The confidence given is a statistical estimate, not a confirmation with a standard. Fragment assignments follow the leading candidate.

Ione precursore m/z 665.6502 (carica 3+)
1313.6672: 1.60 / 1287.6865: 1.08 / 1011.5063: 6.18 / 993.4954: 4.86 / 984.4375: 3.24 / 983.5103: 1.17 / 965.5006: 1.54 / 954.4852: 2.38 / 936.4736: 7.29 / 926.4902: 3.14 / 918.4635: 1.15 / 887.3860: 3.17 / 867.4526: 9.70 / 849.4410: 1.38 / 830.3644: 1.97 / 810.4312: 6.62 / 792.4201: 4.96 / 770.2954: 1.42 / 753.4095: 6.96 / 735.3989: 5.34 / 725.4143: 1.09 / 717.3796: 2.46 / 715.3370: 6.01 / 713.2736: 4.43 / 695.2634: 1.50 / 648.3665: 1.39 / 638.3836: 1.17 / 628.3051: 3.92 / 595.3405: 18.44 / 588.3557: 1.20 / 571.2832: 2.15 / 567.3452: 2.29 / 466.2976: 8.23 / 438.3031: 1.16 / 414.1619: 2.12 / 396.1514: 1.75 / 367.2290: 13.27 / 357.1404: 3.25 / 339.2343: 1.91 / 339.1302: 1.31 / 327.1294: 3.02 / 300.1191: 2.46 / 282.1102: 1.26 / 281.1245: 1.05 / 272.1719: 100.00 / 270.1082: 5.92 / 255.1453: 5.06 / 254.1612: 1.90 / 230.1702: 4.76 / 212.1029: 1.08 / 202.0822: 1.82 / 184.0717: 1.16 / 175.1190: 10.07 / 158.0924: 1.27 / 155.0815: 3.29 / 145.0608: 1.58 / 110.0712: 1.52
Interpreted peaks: 175.1190 = y1, 272.1719 = y2, 571.2832 = y5, 628.3051 = y6, 715.3370 = y7, 830.3644 = y8, 887.3860 = y9, 984.4375 = y10, 367.2290 = b1, 466.2976 = b2, 595.3405 = b3, 753.4095 = b5, 810.4312 = b6, 867.4526 = b7, 954.4852 = b8, 1011.5063 = b9, 158.0924 = y1-NH3, 254.1612 = y2-H2O, 255.1453 = y2-NH3, 648.3665 = b4-H2O, 735.3989 = b5-H2O, 792.4201 = b6-H2O, 849.4410 = b7-H2O, 936.4736 = b8-H2O, 993.4954 = b9-H2O, 339.2343 = a1, 438.3031 = a2, 567.3452 = a3, 725.4143 = a5, 926.4902 = a8, 983.5103 = a9, 145.0608 = internal SG, 155.0815 = internal GP, 184.0717 = internal SGG-H2O, 202.0822 = internal SGG, 212.1029 = internal GPG, 270.1082 = internal PGD, 282.1102 = internal PSD-H2O, 300.1191 = internal PSD, 327.1294 = internal GPGD, 357.1404 = internal PGDS, 414.1619 = internal PGDSG, 110.0712 = immonium H, 230.1702 = cleaved tag
Potential peptides:
  [TMT6plex]-HVEASGGSGPGDSGPSDPR | 0.99
Modified residues: a TMT 6/10/11-plex tag on the N-terminus
Elemental formula: C78[13C]4H128N25[15N]O32
Monoisotopic mass: 1993.9293 Da
Precursor mass error: -0.2 ppm
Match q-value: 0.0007
Protein: Zinc finger CCCH domain-containing protein 4 (ZC3H4, Q9UPT8)
Protein's organism: Homo sapiens

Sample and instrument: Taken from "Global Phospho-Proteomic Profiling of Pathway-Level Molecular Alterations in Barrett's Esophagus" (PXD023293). Sample organism: Homo sapiens. Experimental condition: material: esophageal biopsy; multiplexed: Barrett's esophagus, paired adjacent normal and non-Barrett's control biopsies. Enzyme: trypsin. MS instrument: Q Exactive HF-X. Note that fragments of known charge are reported as if singly charged.